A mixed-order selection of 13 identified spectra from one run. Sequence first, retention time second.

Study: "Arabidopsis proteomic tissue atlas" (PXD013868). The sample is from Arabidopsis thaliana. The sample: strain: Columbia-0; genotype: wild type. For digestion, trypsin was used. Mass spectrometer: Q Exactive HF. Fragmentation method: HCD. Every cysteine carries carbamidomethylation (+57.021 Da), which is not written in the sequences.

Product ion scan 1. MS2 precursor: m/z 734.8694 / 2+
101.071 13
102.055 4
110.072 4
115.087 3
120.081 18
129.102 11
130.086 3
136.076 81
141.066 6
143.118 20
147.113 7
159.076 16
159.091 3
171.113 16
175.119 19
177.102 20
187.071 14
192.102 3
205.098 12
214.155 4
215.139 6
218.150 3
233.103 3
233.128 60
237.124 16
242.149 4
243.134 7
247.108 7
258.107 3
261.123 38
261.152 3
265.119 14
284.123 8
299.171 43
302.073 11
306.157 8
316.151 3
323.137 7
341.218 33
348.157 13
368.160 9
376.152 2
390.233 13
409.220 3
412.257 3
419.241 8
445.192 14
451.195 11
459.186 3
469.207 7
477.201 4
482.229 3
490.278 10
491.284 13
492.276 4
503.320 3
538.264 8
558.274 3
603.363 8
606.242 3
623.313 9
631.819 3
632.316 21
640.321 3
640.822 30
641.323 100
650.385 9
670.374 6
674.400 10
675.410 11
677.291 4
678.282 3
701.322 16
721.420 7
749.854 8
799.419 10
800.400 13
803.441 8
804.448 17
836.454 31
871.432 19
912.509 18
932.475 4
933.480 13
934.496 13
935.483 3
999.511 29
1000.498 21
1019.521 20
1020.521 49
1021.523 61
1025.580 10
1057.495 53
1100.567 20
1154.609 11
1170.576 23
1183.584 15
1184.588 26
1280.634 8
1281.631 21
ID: GIQLGEAVYEYAR
Assignment confidence: 90%
Peaks accounted for: {"101.071": "Q immonium", "102.055": "E immonium", "136.076": "Y immonium", "143.118": "a2+", "171.113": "b2+", "175.119": "y1+", "258.107": "GEA internal", "299.171": "b3+", "409.220": "y3+", "412.257": "b4+", "538.264": "y4+", "640.822": "y11-H2O++", "701.322": "y5+", "800.400": "y6+", "871.432": "y7+", "1057.495": "y9+", "1170.576": "y10+", "1280.634": "y11-H2O+"}
Likely co-fragmented peptide: GEPYSEEAIALMR/2 at m/z 733.35, with b2+ 187.071, b3+ 284.123, y2+ 306.157, y3+ 419.241, y4+ 490.278, y5+ 603.363, y6+ 674.400, y7+ 803.441, y9+ 1019.521
RT: 81.9 min

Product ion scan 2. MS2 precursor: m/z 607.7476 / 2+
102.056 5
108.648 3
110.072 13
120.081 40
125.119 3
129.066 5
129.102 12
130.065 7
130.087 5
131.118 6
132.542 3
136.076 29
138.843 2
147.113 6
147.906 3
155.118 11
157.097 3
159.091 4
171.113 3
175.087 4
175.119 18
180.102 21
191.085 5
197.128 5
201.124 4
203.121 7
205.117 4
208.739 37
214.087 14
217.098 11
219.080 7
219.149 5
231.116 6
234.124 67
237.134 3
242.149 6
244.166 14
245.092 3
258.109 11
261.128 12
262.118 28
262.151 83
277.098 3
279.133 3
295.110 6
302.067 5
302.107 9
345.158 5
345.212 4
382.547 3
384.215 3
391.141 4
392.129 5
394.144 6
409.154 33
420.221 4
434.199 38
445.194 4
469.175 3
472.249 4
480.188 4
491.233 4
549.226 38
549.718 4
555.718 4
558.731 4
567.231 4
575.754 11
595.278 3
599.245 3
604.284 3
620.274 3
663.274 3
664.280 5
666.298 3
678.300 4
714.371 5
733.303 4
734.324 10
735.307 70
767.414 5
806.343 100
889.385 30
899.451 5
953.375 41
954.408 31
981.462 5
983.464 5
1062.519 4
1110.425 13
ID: NFM[+15.9949]AWDGDSR
Assignment confidence: 99%
Peaks accounted for: {"120.081": "F immonium", "159.091": "W immonium", "175.119": "y1+", "191.085": "M[+15.9949]A-CO internal", "219.080": "M[+15.9949]A internal", "234.124": "a2+", "245.092": "b2-NH3+", "262.118": "b2+", "262.151": "y2+", "295.110": "FM[+15.9949] internal", "345.158": "b3-CH4SO+", "391.141": "b3-H2O+", "392.129": "b3-NH3+", "409.154": "b3+", "434.199": "y4+", "480.188": "b4+", "549.226": "y5+", "735.307": "y6+", "806.343": "y7+", "889.385": "y8-CH4SO+", "953.375": "y8+"}
RT: 54.3 min

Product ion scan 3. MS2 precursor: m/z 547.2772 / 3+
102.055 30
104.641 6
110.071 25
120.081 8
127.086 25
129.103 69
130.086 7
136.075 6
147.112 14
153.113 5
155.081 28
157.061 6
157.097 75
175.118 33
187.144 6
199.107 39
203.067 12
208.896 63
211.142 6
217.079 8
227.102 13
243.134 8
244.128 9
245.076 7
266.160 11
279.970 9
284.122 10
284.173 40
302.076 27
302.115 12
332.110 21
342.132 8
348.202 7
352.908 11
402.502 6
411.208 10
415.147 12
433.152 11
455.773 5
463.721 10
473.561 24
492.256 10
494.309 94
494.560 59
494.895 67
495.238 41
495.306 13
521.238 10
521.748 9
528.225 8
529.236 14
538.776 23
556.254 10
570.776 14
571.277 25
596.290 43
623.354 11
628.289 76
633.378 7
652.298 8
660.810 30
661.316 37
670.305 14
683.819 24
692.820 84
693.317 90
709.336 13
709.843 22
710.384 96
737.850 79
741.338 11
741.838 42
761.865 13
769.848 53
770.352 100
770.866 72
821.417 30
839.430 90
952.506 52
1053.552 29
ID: VGVSDETLESEPLHK
Assignment confidence: 99%
Peaks accounted for: {"102.055": "E immonium", "110.071": "H immonium", "129.103": "a2+", "130.086": "y1-NH3+", "147.112": "y1+", "157.097": "b2+", "244.128": "GVS internal", "266.160": "y2-H2O+", "284.173": "y2+", "332.110": "SDE internal", "348.202": "PLH internal", "411.208": "y7-H2O++", "494.309": "y4+", "623.354": "y5+", "670.305": "b7-H2O+", "683.819": "y12-H2O++", "692.820": "y12++", "693.317": "y12++ isotope", "710.384": "y6+", "761.865": "y14-H2O++", "770.866": "y14++", "821.417": "y7-H2O+", "839.430": "y7+", "952.506": "y8+", "1053.552": "y9+"}
RT: 53.5 min

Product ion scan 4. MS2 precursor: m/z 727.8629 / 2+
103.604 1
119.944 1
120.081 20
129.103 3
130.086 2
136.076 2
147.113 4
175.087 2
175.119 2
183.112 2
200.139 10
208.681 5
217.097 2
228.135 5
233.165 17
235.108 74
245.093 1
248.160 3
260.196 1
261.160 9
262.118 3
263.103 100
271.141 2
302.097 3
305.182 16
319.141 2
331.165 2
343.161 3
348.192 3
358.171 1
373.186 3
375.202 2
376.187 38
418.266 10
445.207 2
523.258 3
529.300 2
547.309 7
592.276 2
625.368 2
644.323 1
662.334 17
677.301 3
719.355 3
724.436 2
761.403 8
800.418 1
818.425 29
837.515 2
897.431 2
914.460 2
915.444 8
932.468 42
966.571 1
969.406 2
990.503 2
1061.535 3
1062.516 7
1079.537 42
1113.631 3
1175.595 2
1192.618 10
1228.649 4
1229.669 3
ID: DFLFNGVDELGTK
Assignment confidence: 99%
Peaks accounted for: {"120.081": "F immonium", "129.103": "y1-H2O+", "130.086": "y1-NH3+", "147.113": "y1+", "233.165": "FL-CO internal", "235.108": "a2+", "245.093": "b2-H2O+", "248.160": "y2+", "261.160": "FL internal", "262.118": "FN internal", "263.103": "b2+", "271.141": "NGV internal", "305.182": "y3+", "319.141": "FNG internal", "348.192": "a3+", "375.202": "LFN internal", "376.187": "b3+", "418.266": "y4+", "523.258": "b4+", "529.300": "y5-H2O+", "547.309": "y5+", "644.323": "y6-H2O+", "662.334": "y6+", "719.355": "precursor-NH3++", "761.403": "y7+", "800.418": "y8-H2O+", "818.425": "y8+", "914.460": "y9-H2O+", "915.444": "y9-NH3+", "932.468": "y9+", "1061.535": "y10-H2O+", "1062.516": "y10-NH3+", "1079.537": "y10+", "1175.595": "y11-NH3+", "1192.618": "y11+"}
RT: 94.6 min

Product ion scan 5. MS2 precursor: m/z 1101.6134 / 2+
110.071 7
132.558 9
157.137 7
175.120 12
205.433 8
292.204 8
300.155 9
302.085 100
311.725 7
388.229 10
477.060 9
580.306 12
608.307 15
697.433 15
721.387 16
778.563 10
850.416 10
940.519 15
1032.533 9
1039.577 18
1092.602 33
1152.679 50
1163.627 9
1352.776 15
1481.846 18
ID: ELLDHLETVLVNEPVIVNR
Assignment confidence: 99%
Peaks accounted for: {"110.071": "H immonium", "175.120": "y1+", "388.229": "y3+", "580.306": "a5+", "608.307": "b5+", "697.433": "y6+", "721.387": "b6+", "850.416": "b7+", "940.519": "y8+", "1032.533": "b9-H2O+", "1039.577": "y9+", "1092.602": "precursor-H2O++", "1152.679": "y10+", "1163.627": "b10+", "1352.776": "y12+", "1481.846": "y13+"}
RT: 104.8 min

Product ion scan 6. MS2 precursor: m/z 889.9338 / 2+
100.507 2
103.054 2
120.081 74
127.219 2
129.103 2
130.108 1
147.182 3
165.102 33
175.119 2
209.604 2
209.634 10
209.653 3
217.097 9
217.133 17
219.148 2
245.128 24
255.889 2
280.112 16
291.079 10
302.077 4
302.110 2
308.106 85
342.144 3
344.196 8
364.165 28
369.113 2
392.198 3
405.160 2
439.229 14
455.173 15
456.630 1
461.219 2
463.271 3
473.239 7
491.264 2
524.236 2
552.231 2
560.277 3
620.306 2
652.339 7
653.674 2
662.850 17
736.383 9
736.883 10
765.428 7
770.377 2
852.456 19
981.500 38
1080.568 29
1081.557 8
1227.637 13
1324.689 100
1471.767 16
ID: FCFPFVESLNVYTR
Assignment confidence: 99%
Peaks accounted for: {"120.081": "F immonium", "175.119": "y1+", "217.133": "FP-CO internal", "245.128": "FP internal", "280.112": "a2+", "308.106": "b2+", "344.196": "PFV internal", "392.198": "FPF internal", "405.160": "CFP internal", "439.229": "y3+", "455.173": "b3+", "473.239": "PFVE internal", "491.264": "FPFV internal", "524.236": "a4+", "552.231": "b4+", "652.339": "y5+", "662.850": "y11++", "736.383": "y12++", "736.883": "y12++ isotope", "765.428": "y6+", "852.456": "y7+", "981.500": "y8+", "1080.568": "y9+", "1227.637": "y10+", "1324.689": "y11+", "1471.767": "y12+"}
RT: 116.2 min

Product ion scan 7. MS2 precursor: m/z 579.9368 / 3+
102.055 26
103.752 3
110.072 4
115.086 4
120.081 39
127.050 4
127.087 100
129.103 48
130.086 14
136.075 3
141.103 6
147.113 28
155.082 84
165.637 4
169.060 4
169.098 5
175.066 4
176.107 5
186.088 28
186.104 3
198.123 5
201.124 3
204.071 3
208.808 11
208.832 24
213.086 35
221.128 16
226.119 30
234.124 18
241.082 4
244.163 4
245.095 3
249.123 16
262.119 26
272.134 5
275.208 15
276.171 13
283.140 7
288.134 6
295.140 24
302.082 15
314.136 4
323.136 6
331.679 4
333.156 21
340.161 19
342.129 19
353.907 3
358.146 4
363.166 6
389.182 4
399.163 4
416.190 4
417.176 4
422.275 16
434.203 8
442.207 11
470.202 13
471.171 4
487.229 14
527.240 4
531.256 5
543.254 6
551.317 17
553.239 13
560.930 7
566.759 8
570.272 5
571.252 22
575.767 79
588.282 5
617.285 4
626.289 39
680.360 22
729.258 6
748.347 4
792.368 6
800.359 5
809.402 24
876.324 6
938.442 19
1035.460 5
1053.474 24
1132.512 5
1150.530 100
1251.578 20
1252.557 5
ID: GPANFTPDEEEEFKK
Assignment confidence: 99%
Peaks accounted for: {"102.055": "E immonium", "120.081": "F immonium", "127.087": "a2+", "129.103": "y1-H2O+", "130.086": "y1-NH3+", "141.103": "PA-CO internal", "147.113": "y1+", "155.082": "b2+", "169.098": "PA internal", "186.088": "AN internal", "198.123": "a3+", "213.086": "PD internal", "221.128": "FT-CO internal", "226.119": "b3+", "234.124": "NF-CO internal", "249.123": "FT internal", "262.119": "NF internal", "275.208": "y2+", "276.171": "FK internal", "283.140": "PAN internal", "314.136": "TPD internal", "323.136": "b4-NH3+", "331.679": "y5-H2O++", "333.156": "ANF internal", "340.161": "b4+", "342.129": "PDE internal", "363.166": "NFT internal", "422.275": "y3+", "434.203": "ANFT internal", "470.202": "b5-NH3+", "471.171": "PDEE internal", "487.229": "b5+", "527.240": "y8++", "531.256": "PANFT internal", "551.317": "y4+", "560.930": "y14+++", "566.759": "y9-H2O++", "570.272": "b6-H2O+", "571.252": "b6-NH3+", "575.767": "y9++", "588.282": "b6+", "617.285": "y10-H2O++", "626.289": "y10++", "680.360": "y5+", "729.258": "PDEEEE internal", "792.368": "y13++", "800.359": "b8+", "809.402": "y6+", "938.442": "y7+", "1035.460": "y8-H2O+", "1053.474": "y8+", "1132.512": "y9-H2O+", "1150.530": "y9+", "1251.578": "y10+"}
RT: 53.2 min

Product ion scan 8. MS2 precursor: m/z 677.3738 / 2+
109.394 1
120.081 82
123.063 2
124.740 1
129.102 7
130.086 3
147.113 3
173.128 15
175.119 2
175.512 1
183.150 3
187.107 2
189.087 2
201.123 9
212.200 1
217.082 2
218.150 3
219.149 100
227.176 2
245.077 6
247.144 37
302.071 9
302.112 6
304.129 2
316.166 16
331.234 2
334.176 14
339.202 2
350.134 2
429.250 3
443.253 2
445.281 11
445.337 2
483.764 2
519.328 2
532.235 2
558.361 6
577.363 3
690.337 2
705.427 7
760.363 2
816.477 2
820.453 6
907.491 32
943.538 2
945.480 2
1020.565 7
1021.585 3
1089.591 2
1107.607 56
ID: FVSLSDFLNLAK
Assignment confidence: 99%
Peaks accounted for: {"120.081": "F immonium", "129.102": "y1-H2O+", "130.086": "y1-NH3+", "147.113": "y1+", "187.107": "VS internal", "201.123": "y2-NH3+", "218.150": "y2+", "219.149": "a2+", "247.144": "b2+", "316.166": "b3-H2O+", "331.234": "y3+", "334.176": "b3+", "350.134": "SDF internal", "429.250": "b4-H2O+", "445.281": "y4+", "558.361": "y5+", "705.427": "y6+", "820.453": "y7+", "907.491": "y8+", "1020.565": "y9+", "1089.591": "y10-H2O+", "1107.607": "y10+"}
RT: 119.7 min

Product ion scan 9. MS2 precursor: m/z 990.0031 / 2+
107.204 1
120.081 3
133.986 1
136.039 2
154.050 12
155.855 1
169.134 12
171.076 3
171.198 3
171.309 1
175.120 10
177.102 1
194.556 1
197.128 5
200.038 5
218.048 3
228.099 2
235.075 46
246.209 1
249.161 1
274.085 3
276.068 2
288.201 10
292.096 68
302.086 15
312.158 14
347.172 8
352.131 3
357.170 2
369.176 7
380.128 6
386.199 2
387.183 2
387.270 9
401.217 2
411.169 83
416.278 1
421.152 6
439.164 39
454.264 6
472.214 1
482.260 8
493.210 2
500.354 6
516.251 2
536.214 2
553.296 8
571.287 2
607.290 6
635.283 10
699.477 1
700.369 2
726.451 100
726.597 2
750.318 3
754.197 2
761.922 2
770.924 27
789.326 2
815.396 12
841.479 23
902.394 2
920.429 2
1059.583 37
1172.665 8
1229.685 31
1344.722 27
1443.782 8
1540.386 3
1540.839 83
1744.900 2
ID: SM[+15.9949]GFPVDGLAFDPELVIR
Assignment confidence: 99%
Peaks accounted for: {"120.081": "F immonium", "169.134": "PV-CO internal", "171.076": "b2-CH4SO+", "175.120": "y1+", "197.128": "PV internal", "228.099": "b3-CH4SO+", "235.075": "b2+", "274.085": "b3-H2O+", "288.201": "y2+", "292.096": "b3+", "312.158": "PVD internal", "352.131": "M[+15.9949]GF internal", "369.176": "PVDG internal", "387.270": "y3+", "401.217": "GFPV internal", "411.169": "a4+", "421.152": "b4-H2O+", "439.164": "b4+", "482.260": "PVDGL internal", "500.354": "y4+", "536.214": "b5+", "553.296": "PVDGLA internal", "571.287": "b6-CH4SO+", "607.290": "a6+", "635.283": "b6+", "726.451": "y6+", "750.318": "b7+", "761.922": "y14-H2O++", "770.924": "y14++", "789.326": "b8-H2O+", "841.479": "y7+", "902.394": "b9-H2O+", "920.429": "b9+", "1059.583": "y9+", "1172.665": "y10+", "1229.685": "y11+", "1344.722": "y12+", "1443.782": "y13+", "1540.839": "y14+", "1744.900": "y16+"}
RT: 114.2 min

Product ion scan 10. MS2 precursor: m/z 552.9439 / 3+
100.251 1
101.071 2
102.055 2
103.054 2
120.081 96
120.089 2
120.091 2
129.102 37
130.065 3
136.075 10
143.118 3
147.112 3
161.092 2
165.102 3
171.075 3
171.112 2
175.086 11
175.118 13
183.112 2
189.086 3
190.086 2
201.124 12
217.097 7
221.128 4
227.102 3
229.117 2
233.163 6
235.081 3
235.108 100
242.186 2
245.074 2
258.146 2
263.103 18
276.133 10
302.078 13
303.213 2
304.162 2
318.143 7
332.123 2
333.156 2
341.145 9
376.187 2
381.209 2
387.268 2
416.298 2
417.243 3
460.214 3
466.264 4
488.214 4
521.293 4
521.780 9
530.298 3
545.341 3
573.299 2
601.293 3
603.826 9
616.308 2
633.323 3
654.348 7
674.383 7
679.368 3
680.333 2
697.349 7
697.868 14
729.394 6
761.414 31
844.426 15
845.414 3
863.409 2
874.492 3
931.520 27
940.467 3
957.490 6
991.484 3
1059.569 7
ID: DFSTFQGISEELKR
Assignment confidence: 99%
Peaks accounted for: {"101.071": "Q immonium", "102.055": "E immonium", "120.081": "F immonium", "143.118": "GI-CO internal", "161.092": "ST-CO internal", "171.075": "ST-H2O internal", "171.112": "GI internal", "175.118": "y1+", "183.112": "IS-H2O internal", "189.086": "ST internal", "201.124": "IS internal", "235.108": "a2+", "242.186": "LK internal", "258.146": "GIS internal", "263.103": "b2+", "276.133": "FQ internal", "303.213": "y2+", "332.123": "b3-H2O+", "333.156": "FQG internal", "381.209": "y6++", "416.298": "y3+", "466.264": "y8++", "521.293": "y9-H2O++", "521.780": "y9-NH3++", "530.298": "y9++", "545.341": "y4+", "603.826": "y10++", "654.348": "y11++", "674.383": "y5+", "697.868": "y12++", "761.414": "y6+", "874.492": "y7+", "931.520": "y8+", "1059.569": "y9+"}
RT: 85.0 min

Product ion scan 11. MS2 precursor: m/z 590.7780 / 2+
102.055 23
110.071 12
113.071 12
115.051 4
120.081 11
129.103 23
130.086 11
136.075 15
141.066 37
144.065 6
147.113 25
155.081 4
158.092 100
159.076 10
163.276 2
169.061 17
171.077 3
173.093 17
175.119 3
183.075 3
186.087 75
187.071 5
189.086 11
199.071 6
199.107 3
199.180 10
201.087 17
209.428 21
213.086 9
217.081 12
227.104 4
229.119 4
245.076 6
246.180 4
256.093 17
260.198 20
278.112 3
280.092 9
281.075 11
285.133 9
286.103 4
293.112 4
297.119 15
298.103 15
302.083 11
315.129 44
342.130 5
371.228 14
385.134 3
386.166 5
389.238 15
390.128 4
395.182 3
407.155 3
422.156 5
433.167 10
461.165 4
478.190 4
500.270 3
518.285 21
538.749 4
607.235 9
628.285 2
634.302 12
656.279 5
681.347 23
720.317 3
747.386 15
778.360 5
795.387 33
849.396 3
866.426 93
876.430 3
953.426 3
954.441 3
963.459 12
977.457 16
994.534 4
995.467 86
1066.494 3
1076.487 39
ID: NAEANYEELK
Assignment confidence: 99%
Peaks accounted for: {"102.055": "E immonium", "129.103": "y1-H2O+", "130.086": "y1-NH3+", "136.075": "Y immonium", "147.113": "y1+", "158.092": "a2+", "169.061": "b2-NH3+", "173.093": "AE-CO internal", "183.075": "AE-H2O internal", "186.087": "b2+", "201.087": "AE internal", "260.198": "y2+", "278.112": "NY internal", "293.112": "YE internal", "297.119": "b3-H2O+", "298.103": "b3-NH3+", "315.129": "b3+", "371.228": "y3-H2O+", "386.166": "b4+", "389.238": "y3+", "407.155": "NYE internal", "422.156": "YEE internal", "478.190": "EANY internal", "500.270": "y4-H2O+", "518.285": "y4+", "681.347": "y5+", "778.360": "y6-NH3+", "795.387": "y6+", "849.396": "y7-NH3+", "866.426": "y7+", "977.457": "y8-H2O+", "995.467": "y8+", "1066.494": "y9+"}
RT: 42.5 min

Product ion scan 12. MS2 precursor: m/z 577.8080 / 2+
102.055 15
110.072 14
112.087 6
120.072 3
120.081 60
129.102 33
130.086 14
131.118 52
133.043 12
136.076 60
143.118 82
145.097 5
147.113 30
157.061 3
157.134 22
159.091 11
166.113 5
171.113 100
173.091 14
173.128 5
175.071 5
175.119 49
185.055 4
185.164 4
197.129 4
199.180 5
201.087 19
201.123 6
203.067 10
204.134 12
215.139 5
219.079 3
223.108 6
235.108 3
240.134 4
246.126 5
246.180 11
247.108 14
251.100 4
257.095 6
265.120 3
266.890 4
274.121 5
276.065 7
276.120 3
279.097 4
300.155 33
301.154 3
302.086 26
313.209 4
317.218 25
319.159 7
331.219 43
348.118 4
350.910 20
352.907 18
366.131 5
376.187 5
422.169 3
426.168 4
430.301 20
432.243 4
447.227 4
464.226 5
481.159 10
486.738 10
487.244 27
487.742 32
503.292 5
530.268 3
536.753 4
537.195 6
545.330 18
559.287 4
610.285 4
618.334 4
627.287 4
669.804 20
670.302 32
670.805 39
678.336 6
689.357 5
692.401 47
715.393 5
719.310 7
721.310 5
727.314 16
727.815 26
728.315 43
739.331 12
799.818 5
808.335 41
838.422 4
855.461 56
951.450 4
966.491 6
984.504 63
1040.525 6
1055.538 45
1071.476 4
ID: VAEYFDLAVK
Assignment confidence: 99%
Peaks accounted for: {"102.055": "E immonium", "120.081": "F immonium", "129.102": "y1-H2O+", "130.086": "y1-NH3+", "136.076": "Y immonium", "143.118": "a2+", "147.113": "y1+", "171.113": "b2+", "173.091": "AE-CO internal", "201.087": "AE internal", "246.180": "y2+", "300.155": "b3+", "317.218": "y3+", "376.187": "FDL internal", "426.168": "YFD internal", "430.301": "y4+", "545.330": "y5+", "610.285": "b5+", "692.401": "y6+", "855.461": "y7+", "966.491": "y8-H2O+", "984.504": "y8+", "1055.538": "y9+"}
RT: 79.2 min

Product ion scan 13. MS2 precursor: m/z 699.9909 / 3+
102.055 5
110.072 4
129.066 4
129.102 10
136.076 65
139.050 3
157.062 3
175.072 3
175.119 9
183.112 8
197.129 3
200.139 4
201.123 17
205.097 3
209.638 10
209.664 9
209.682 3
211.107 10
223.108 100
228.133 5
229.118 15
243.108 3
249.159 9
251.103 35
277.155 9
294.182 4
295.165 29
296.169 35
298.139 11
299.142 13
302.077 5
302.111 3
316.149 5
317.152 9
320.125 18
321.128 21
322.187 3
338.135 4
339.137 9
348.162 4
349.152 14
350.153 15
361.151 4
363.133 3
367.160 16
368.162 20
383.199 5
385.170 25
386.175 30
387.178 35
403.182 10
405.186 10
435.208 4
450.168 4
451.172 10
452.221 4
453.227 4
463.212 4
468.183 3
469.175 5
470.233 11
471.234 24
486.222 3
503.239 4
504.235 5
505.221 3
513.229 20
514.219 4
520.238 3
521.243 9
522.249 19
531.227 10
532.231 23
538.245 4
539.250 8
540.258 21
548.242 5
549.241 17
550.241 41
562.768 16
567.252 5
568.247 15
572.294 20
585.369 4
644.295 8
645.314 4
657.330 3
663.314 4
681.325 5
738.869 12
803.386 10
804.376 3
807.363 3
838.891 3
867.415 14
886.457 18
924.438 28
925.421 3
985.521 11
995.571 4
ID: SYNGAEYNDVVGKEPNWR
Assignment confidence: 99%
Peaks accounted for: {"102.055": "E immonium", "136.076": "Y immonium", "175.119": "y1+", "223.108": "a2+", "243.108": "NGA internal", "251.103": "b2+", "572.294": "y4+", "657.330": "y11++", "738.869": "y12++", "803.386": "y13++", "867.415": "y15++", "886.457": "y7+", "924.438": "y16++", "985.521": "y8+"}
RT: 62.4 min